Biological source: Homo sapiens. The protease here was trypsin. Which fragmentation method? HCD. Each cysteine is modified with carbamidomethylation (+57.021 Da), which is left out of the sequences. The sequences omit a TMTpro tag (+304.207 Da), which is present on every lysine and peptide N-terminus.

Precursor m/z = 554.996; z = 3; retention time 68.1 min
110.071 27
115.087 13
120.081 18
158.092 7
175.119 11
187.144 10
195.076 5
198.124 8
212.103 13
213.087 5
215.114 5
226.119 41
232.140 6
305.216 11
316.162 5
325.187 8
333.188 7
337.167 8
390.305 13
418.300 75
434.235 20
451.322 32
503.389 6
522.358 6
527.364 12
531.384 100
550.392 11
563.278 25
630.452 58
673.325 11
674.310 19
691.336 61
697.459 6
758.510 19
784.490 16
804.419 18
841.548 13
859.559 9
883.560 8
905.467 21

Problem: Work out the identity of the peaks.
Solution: y1-NH3 158.092, y1 175.119, y2-NH3 215.114, y2 232.140, tag ion 305.216, y3-NH3 316.162, y3 333.188, y6-H2O 2+ 337.167, a1 390.305, b1 418.300, y4 434.235, a2 503.389, b2 531.384, y5 563.278, b3 630.452, y6-H2O 673.325, y6-NH3 674.310, y6 691.336, b4 758.510, y7 804.419, b5-H2O 841.548, b5 859.559, y8 905.467

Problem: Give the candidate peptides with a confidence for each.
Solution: LLVQTIQETTGR [0.99]

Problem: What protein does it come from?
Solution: WD repeat-containing protein 81 (WDR81, Q562E7), residues 608 to 619.

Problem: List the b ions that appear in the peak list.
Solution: b1, b2, b3, b4 and b5.